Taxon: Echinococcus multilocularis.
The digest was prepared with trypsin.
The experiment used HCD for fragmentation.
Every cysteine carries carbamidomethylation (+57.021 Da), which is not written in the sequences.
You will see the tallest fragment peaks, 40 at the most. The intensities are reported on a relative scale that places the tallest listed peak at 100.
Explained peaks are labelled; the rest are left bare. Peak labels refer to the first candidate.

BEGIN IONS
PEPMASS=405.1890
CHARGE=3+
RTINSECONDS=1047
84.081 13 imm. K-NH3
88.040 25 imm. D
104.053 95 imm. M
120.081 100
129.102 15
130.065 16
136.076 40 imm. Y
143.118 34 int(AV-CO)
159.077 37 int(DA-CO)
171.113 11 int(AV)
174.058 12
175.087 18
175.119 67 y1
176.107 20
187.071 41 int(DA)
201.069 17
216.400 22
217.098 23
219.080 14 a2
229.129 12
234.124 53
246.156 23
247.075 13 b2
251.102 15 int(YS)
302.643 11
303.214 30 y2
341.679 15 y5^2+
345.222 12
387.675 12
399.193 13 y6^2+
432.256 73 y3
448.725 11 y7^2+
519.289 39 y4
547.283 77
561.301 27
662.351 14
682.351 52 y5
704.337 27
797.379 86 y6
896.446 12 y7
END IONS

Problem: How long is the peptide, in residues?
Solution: Length: 10 residues.

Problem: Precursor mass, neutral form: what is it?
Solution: 1212.545 Da, which is the difference m/z − 1.00728 multiplied by 3.

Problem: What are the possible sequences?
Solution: MDAVDYSEKR (0.99)